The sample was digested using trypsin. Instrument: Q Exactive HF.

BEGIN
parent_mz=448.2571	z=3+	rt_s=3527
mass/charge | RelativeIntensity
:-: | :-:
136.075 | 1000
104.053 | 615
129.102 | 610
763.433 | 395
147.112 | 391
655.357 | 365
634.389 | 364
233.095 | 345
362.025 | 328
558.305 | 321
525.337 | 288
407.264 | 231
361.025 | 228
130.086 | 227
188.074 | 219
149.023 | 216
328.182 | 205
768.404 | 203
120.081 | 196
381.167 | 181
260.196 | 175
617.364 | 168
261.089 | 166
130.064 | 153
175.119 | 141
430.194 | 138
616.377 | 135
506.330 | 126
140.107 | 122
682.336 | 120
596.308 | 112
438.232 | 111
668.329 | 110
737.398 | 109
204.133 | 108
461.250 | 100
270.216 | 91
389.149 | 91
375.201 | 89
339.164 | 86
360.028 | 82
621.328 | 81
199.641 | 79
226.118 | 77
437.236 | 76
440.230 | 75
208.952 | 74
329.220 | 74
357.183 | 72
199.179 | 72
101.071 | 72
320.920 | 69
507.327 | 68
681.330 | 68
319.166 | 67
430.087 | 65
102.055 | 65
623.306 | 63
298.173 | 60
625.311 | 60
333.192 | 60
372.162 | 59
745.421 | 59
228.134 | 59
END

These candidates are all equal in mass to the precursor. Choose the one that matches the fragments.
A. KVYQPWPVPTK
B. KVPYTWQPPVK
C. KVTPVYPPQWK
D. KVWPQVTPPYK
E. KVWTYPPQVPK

KVTPVYPPQWK, labeled C. The matched b and y ions number 2 for A, 2 for B, 8 for C, 2 for D and 2 for E.

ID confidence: 0.99
Identified fragments: Imm-Q at 101.071 | y1-H2O at 129.102 | y1-NH3 at 130.086 | Imm-Y at 136.075 | y1 at 147.112 | int. VTP at 298.173 | y5++ at 328.182 | b3 at 329.220 | y2 at 333.192 | y3 at 461.250 | b5-H2O at 507.327 | b5 at 525.337 | y4 at 558.305 | y5 at 655.357